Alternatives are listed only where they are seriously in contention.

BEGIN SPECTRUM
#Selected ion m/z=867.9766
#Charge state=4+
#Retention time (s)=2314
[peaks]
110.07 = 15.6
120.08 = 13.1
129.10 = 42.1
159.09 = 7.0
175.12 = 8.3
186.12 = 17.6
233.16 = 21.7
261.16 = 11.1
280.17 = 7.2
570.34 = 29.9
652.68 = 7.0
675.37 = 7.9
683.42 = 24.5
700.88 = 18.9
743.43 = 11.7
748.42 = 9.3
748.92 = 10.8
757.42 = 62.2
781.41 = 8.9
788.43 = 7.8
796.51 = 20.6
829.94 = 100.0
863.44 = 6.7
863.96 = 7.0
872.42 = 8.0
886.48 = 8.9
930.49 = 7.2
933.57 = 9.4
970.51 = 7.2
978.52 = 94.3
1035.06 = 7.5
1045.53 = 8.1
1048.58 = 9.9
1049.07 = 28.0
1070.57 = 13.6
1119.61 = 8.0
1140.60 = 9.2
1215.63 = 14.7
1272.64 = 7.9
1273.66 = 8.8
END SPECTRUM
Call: IFGENKVQEGLGKIPSLPPDTEWHLIGPLQR
Estimated confidence: very strong, 99%
Modifications: none | Molecular formula: C159H250N42O45 | Theoretical neutral mass: 3467.8565 Da | Precursor error: +6.0 ppm | Protein: Pyridoxal phosphate homeostasis protein (Amuc_1763, B2UMM5) | Protein positions: 52-82 | Protein's organism: Akkermansia muciniphila | Residues the ladder does not order: I1-F2, G3-V7, Q8-E9, G10-L11, P15-S16, P19-D20, T21-W23, G27-Q30
Assigned peaks: {"175.12": "y1", "570.34": "y5", "683.42": "y6", "796.51": "y7", "933.57": "y8", "675.37": "y11 2+", "781.41": "y13 2+", "829.94": "y14 2+", "886.48": "y15 2+", "978.52": "y17 2+", "652.68": "y17 3+", "1035.06": "y18 2+", "261.16": "b2", "788.43": "b7", "1045.53": "b9", "1215.63": "b11", "1272.64": "b12", "700.88": "b13 2+", "757.42": "b14 2+", "748.42": "b14-H2O 2+", "748.92": "b14-NH3 2+", "233.16": "a2", "186.12": "internal GK", "110.07": "imm(H)", "120.08": "imm(F)", "159.09": "imm(W)", "1273.66": "b12 iso1"}

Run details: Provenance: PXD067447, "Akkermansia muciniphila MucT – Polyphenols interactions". Taxonomy: Akkermansia muciniphila ATCC BAA-835. Experimental condition: strain: MucT (ATCC BAA-835); material: cells; medium: basal medium; treatment: vehicle control; time: 12 h. Digestion enzyme: trypsin. Fragment spectra were generated by HCD and measured on Orbitrap Exploris 480.